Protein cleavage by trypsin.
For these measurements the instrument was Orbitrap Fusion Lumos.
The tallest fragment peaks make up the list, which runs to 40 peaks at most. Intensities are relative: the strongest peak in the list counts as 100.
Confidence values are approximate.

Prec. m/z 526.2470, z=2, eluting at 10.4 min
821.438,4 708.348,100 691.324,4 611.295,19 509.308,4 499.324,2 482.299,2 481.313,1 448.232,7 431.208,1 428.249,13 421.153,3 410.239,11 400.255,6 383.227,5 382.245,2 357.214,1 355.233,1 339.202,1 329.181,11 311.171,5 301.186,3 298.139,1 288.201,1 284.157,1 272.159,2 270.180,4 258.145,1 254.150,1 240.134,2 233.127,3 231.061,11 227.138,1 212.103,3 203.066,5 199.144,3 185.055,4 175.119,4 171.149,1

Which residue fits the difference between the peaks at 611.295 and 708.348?
The two peaks differ by 97.053; this matches proline (P), residue mass 97.053.

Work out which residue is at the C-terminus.
Arginine, written R.

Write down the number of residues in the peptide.
Length: 8 residues.

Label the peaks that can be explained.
{"175.119": "y1", "288.201": "y2", "448.232": "y3", "611.295": "y4", "708.348": "y5", "821.438": "y6", "231.061": "b2", "431.208": "y3-NH3", "691.324": "y5-NH3", "203.066": "a2", "421.153": "internal PYC(cam)"}

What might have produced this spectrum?
DDLPYC(cam)LR
ID confidence: near certain, 99%

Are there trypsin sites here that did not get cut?
Missed cleavages: none.